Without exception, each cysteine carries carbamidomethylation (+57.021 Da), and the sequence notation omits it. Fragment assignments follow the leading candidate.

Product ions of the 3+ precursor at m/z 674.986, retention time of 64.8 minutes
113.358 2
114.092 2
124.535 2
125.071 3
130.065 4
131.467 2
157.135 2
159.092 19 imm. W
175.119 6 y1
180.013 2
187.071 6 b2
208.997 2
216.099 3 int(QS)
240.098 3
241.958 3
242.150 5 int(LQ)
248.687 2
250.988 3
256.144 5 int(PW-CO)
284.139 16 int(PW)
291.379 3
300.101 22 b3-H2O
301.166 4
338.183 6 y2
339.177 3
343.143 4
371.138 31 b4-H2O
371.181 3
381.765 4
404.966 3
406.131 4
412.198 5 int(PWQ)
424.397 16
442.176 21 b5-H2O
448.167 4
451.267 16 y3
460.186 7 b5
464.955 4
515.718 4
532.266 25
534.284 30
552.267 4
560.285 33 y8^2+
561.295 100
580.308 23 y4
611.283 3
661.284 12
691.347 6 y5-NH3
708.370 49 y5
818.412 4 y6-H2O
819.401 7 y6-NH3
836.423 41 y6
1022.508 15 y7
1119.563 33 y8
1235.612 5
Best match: EGMAALQSDPWQQELYR as its M+1 isotope
Confidence: fairly confident
PTMs: none; Bonds covered: 10 of 16; Species: Homo sapiens; Neutral mass: 2021.936 Da (M+1 peak)

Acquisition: This sample is of Homo sapiens origin. Protein digestion was performed with trypsin. Precursor fragmentation: HCD.